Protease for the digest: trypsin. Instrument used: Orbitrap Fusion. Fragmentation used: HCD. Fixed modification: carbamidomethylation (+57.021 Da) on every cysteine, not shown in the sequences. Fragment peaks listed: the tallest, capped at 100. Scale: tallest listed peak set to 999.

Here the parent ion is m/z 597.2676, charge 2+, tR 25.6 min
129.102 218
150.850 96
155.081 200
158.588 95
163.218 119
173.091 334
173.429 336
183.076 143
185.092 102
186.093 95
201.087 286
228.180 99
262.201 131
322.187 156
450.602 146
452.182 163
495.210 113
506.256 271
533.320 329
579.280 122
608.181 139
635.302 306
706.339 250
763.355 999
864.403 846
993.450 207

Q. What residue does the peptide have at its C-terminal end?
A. Lysine (K)

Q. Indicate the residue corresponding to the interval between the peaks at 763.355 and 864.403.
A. They sit 101.048 apart, and that matches threonine (T) (residue mass 101.048).

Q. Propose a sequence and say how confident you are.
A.
1. EAETGAENASSK, secure, 99%

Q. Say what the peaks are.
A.
129.102  y1-H2O
173.091  a2
183.076  b2-H2O
201.087  b2
506.256  y5
635.302  y6
706.339  y7
763.355  y8
864.403  y9
993.450  y10

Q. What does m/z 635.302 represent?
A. m/z 635.302 corresponds to y6, i.e. the last 6 residues (ENASSK), charge 1+.

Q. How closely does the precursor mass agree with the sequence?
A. Against the calculated m/z of 597.2677, the error is -0.1 ppm.